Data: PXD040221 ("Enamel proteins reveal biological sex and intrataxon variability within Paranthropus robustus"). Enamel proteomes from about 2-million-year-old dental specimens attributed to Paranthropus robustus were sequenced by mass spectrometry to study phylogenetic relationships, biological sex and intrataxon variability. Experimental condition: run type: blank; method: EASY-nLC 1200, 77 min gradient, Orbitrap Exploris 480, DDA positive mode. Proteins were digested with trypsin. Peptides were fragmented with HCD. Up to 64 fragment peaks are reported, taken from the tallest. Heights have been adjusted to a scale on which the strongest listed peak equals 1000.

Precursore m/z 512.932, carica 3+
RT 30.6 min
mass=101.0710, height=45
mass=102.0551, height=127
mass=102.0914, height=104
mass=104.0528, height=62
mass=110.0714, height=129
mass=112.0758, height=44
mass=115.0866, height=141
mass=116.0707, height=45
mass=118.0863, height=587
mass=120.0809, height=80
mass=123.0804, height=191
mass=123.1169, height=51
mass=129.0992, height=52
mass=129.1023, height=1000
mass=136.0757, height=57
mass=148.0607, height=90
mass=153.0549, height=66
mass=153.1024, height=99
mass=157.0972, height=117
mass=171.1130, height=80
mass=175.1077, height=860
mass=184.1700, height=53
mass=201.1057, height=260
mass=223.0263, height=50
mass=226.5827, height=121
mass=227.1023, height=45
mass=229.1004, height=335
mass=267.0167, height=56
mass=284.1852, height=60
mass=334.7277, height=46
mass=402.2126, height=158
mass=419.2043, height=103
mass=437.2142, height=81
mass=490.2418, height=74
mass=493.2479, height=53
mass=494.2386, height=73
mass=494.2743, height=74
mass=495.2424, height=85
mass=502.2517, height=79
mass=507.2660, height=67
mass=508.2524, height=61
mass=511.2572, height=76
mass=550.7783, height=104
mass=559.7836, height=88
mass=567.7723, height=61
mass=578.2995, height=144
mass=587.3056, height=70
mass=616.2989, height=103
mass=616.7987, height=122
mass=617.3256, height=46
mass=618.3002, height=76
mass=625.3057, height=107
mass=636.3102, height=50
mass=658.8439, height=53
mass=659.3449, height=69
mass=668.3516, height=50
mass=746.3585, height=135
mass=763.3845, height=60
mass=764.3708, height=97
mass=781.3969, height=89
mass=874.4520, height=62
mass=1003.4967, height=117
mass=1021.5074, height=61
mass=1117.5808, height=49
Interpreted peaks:
y1	118.0863
y2	175.1077
b4	437.2142
b5	508.2524
b6	636.3102
b7	764.3708
b9	1021.5074
b9++	511.2572
b10++	559.7836
b11++	625.3057
y2-H2O	157.0972
b4-H2O	419.2043
b5-H2O	490.2418
b6-H2O	618.3002
b7-H2O	746.3585
b8-H2O	874.4520
b9-H2O	1003.4967
b9-H2O++	502.2517
b10-H2O++	550.7783
b11-H2O++	616.2989
a1	102.0551
internal GI	171.1130
internal PM-CO	201.1057
internal EP	227.1023
internal PM	229.1004
imm(Q)	101.0710
imm(M)	104.0528
imm(H)	110.0714
b11-H2O++ isotope	616.7987
Candidate sequences:
1. EGIHAQQKEPMIGV	99%
Theoretical neutral mass: 1535.7766 Da
Bonds covered: 9 of 13
From protein: Alpha-S1-casein (CSN1S1, P02662)
Observed mass: 1535.774 Da
Termini: one end was not made by the enzyme
Order not fixed by the main ion series: E1-H4, K8-E9